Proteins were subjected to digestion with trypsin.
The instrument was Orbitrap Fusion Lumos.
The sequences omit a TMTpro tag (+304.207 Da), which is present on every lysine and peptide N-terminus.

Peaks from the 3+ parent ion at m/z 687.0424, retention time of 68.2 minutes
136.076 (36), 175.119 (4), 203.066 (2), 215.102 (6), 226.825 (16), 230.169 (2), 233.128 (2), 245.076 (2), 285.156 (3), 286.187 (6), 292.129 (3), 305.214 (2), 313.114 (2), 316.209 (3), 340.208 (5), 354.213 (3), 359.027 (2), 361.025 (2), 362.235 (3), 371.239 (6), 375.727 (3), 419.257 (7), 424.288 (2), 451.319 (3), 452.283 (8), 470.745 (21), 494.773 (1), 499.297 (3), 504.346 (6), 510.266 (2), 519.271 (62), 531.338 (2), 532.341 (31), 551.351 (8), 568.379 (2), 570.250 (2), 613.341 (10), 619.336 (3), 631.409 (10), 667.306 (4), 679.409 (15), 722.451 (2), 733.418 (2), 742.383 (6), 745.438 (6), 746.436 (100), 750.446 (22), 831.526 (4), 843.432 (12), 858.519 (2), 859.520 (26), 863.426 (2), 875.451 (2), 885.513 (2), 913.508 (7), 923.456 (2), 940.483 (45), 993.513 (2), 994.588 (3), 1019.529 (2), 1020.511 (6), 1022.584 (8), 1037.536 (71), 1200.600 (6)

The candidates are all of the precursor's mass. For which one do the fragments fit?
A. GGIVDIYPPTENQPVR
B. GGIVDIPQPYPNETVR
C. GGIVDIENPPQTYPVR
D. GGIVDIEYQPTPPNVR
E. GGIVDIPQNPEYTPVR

Answer A: GGIVDIYPPTENQPVR. b and y ion matches: 18 for A, 8 for B, 9 for C, 8 for D and 9 for E.

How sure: 99%
Labelled peaks: 175.119 [y1], 371.239 [y3], 499.297 [y4], 613.341 [y5], 742.383 [y6], 843.432 [y7], 940.483 [y8], 470.745 [y8 2+], 1037.536 [y9], 519.271 [y9 2+], 1200.600 [y10], 362.235 [b1], 419.257 [b2], 532.341 [b3], 631.409 [b4], 746.436 [b5], 859.520 [b6], 1022.584 [b7], 354.213 [y3-NH3], 923.456 [y8-NH3], 1019.529 [y9-H2O], 1020.511 [y9-NH3], 510.266 [y9-H2O 2+], 504.346 [a3], 831.526 [a6], 994.588 [a7], 215.102 [internal-VD], 570.250 [internal-PTENQ], 667.306 [internal-PPTENQ], 136.076 [immonium Y], 305.214 [tag ion]